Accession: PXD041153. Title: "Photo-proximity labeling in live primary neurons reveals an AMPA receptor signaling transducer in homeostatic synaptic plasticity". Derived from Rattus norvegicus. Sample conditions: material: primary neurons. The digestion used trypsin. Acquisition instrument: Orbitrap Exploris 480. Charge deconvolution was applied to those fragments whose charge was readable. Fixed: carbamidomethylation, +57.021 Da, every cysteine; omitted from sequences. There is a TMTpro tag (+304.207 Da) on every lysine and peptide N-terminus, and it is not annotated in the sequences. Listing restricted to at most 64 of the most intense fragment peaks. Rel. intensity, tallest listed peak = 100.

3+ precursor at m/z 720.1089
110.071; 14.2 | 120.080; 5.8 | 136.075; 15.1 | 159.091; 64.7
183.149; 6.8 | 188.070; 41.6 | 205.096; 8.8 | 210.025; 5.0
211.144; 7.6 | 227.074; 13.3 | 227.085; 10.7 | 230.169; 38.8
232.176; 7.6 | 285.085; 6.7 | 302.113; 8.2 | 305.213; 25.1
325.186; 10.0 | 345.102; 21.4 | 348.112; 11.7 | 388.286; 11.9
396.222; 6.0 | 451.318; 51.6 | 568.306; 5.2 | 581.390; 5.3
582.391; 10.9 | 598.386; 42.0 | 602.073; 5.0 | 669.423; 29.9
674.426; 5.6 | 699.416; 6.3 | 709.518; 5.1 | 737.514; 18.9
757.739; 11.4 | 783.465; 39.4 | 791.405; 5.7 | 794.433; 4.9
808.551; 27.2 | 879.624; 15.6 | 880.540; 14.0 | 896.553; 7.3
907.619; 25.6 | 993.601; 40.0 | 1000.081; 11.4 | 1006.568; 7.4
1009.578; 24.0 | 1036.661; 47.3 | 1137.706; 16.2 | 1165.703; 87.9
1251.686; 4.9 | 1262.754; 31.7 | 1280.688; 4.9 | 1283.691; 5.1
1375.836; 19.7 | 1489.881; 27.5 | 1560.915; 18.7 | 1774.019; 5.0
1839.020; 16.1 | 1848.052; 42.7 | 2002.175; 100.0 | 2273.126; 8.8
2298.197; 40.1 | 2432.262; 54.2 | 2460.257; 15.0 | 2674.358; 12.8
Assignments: {"120.080": "immonium F", "183.149": "internal-PL-CO", "211.144": "internal-PL", "305.213": "tag ion", "325.186": "internal-PLN", "396.222": "internal-PLNA", "451.318": "y1", "598.386": "y2", "669.423": "y3", "709.518": "a1", "737.514": "b1", "783.465": "y4", "808.551": "b2", "879.624": "a3", "896.553": "y5", "907.619": "b3", "993.601": "y6", "1036.661": "b4", "1137.706": "a5", "1165.703": "b5", "1251.686": "y8", "1262.754": "b6", "1375.836": "b7", "1489.881": "b8", "1560.915": "b9"}
Leading candidate: KAVEEPLNAFK, probability 99%
Formula: C81[13C]21H167N17[15N]6O26 | Precursor error: +3.2 ppm | Bonds covered: 10 of 10 | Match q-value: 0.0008 | Order not shown by the fragments: none